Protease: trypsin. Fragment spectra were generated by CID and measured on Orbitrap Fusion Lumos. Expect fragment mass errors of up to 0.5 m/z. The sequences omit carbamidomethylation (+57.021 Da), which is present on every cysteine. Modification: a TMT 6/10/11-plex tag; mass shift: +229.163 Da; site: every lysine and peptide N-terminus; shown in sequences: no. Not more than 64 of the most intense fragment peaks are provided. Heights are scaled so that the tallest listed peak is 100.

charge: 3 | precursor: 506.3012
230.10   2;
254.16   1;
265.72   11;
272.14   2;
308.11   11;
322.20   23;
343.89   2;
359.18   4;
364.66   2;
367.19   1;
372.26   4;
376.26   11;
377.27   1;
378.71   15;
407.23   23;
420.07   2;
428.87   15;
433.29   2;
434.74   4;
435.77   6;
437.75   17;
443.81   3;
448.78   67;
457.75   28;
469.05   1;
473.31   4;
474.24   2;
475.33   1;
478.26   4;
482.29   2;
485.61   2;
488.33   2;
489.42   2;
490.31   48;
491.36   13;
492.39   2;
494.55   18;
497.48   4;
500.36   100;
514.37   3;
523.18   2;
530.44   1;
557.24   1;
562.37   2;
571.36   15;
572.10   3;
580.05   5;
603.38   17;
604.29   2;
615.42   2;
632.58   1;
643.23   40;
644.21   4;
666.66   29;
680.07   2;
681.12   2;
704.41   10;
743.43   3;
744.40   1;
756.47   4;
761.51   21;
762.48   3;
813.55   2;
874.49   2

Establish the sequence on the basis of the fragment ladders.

The precursor ion (m/z 506.3012, charge 3+) has a neutral mass of 1515.882 Da.

Starting from water plus a proton (19.018), the y series reads from the C-terminus:
y1 376.26: +357.24 = K(+229.16)
y2 490.31: +114.05 = N
y3 603.38: +113.07 = L/I
y4 704.41: +101.03 = T
y5 761.51: +57.10 = G
y6 874.49: +112.98 = L/I
Gap from the last y ion to MH+: 642.40 = an unassigned stretch

b ions read from the N-terminal end; the starting point is a proton (1.007):
b1 359.18: +358.17 = E with the terminal +229.16
b3 643.23: +284.05 = a gap that may be F + H, or H + M(+15.99), or Q + R (this step gives no order)
b4 756.47: +113.24 = L/I

Reading, N- to C-terminus: E{284.05}LGTLNK (unresolved stretches are given as masses). L = Leu or Ile.

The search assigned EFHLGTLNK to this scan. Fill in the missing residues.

284.05: FH, 284.127 by calculation
Calculated mass 1515.882 Da; observed 1515.882 Da.

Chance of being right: 99%
Fragment ions:
500.36	p-H2O+++
448.78	b6-H2O++
490.31	y2
643.23	b3
457.75	b6++
322.20	b3++
407.23	b5++
761.51	y5
603.38	y3
437.75	y6++
378.71	b4++
428.87	y6-H2O++
491.36	y2 iso1
376.26	y1
704.41	y4
580.05	y8++
644.21	b3 iso1
756.47	b4
478.26	a2
359.18	b1
473.31	y2-NH3
372.26	y5-H2O++
514.37	b7++
762.48	y5 iso1
743.43	y5-H2O
874.49	y6
604.29	y3 iso1
474.24	y2-NH3 iso1
744.40	y5-H2O iso1
377.27	y1 iso1